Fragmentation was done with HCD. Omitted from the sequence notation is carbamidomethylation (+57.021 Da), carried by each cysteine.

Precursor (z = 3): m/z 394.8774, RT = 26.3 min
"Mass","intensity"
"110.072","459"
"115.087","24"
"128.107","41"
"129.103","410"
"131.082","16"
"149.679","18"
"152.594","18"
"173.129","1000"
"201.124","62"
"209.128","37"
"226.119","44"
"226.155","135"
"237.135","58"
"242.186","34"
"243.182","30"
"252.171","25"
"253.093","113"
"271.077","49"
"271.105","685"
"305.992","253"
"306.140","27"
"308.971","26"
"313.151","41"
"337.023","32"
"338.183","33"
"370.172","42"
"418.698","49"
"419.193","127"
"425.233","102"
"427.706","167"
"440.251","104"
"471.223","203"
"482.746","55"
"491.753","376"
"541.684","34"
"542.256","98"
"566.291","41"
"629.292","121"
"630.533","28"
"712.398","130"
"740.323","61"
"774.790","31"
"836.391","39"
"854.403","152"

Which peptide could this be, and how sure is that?
SLKPQSATVHD
Est. probability: 0.99
Alternatives: none

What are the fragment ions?
m/z 173.13: a2
m/z 271.11: y2
m/z 110.07: imm H
m/z 491.75: y9^2
m/z 471.22: y4
m/z 427.71: y8^2
m/z 854.40: y8
m/z 226.16: internal KP
m/z 712.40: b7
m/z 419.19: y8-NH3^2
m/z 629.29: y6
m/z 253.09: y2-H2O
m/z 542.26: y5
m/z 201.12: b2
m/z 740.32: y7-NH3
m/z 237.14: internal VH
m/z 482.75: y9-H2O^2
m/z 418.70: y8-H2O^2
m/z 226.12: internal PQ
m/z 370.17: y3
m/z 313.15: internal PQS
m/z 836.39: y8-H2O
m/z 242.19: internal LK
m/z 338.18: internal TVH
m/z 306.14: y6-H2O^2

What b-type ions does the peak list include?
b2 and b7.

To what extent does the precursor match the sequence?
Against the calculated m/z of 394.8753, the error is +5.3 ppm.